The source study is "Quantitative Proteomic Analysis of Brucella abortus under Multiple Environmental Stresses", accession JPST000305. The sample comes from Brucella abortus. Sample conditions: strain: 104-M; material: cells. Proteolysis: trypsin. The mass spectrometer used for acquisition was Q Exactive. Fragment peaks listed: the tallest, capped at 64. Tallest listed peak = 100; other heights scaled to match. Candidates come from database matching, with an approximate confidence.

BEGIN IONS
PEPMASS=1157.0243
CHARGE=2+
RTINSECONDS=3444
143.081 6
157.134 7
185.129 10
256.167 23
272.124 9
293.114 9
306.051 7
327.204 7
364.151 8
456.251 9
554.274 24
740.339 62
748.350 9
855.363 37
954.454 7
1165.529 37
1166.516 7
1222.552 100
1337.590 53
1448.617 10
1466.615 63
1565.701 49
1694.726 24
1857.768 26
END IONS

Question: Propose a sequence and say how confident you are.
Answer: {"ALAAEYEVEDGPNVDGEMFTR": 0.99}

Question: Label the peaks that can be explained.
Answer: 554.274 (y4), 740.339 (y6), 855.363 (y7), 1165.529 (y10), 1222.552 (y11), 1337.590 (y12), 1466.615 (y13), 1565.701 (y14), 1694.726 (y15), 1857.768 (y16), 185.129 (b2), 256.167 (b3), 327.204 (b4), 456.251 (b5), 748.350 (b7), 1448.617 (y13-18), 157.134 (a2), 143.081 (int(AA)), 272.124 (int(AAE)), 293.114 (int(EY)), 364.151 (int(AEY))

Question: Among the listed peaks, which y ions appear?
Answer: y4, y6, y7, y10, y11, y12, y13, y14, y15 and y16.

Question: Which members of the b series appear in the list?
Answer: b2, b3, b4, b5 and b7.